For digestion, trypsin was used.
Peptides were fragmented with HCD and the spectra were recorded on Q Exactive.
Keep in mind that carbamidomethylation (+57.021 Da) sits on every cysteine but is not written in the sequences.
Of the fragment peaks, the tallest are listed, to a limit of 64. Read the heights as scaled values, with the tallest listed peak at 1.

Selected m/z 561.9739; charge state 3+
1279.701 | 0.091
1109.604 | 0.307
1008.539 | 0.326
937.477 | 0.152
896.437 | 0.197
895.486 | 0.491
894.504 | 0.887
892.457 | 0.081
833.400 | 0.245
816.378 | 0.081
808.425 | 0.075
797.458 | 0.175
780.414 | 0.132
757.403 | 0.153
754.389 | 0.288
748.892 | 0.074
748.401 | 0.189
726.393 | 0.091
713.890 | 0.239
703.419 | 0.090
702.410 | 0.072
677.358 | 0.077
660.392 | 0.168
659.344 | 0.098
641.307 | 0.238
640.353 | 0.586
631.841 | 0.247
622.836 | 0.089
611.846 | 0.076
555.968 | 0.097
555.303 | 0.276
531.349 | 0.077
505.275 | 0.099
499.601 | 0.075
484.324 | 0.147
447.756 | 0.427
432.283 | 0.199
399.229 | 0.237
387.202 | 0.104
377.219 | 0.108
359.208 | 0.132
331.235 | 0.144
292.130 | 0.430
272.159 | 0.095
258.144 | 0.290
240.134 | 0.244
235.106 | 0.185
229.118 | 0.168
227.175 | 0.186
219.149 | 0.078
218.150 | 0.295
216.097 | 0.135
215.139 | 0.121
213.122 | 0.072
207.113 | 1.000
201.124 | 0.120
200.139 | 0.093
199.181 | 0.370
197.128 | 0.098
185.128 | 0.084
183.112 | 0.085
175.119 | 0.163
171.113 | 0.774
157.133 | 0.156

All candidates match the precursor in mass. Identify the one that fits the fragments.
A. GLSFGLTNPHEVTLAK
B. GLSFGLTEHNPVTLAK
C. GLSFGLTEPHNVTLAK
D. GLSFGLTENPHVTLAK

Best fit: A
b and y ion matches: 19 for A, 14 for B, 14 for C and 14 for D.

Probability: 0.99
Peak labels: internal-SF-CO at 207.113; y8 at 894.504; b2 at 171.113; y12^2 at 640.353; internal-SFG at 292.130; y8^2 at 447.756; y9 at 1008.539; y10 at 1109.604; y2 at 218.150; b3 at 258.144; y10^2 at 555.303; y12-NH3^2 at 631.841; b3-H2O at 240.134; y13^2 at 713.890; y7^2 at 399.229; y4 at 432.283; y14-H2O^2 at 748.401; internal-SF at 235.106; y7 at 797.458; y6 at 660.392; internal-EV at 229.118; internal-LA-CO at 157.133; y14^2 at 757.403; y3 at 331.235; internal-TN at 216.097; internal-LT at 215.139; y2-NH3 at 201.124; b4-H2O at 387.202; y14^3 at 505.275; internal-LT-H2O at 197.128; prec-H2O^3 at 555.968; internal-GLT at 272.159; y2-H2O at 200.139; y12 at 1279.701; internal-LA at 185.128; y5 at 531.349; internal-PHEVTL at 677.358; y11^2 at 611.846; y14-NH3^2 at 748.892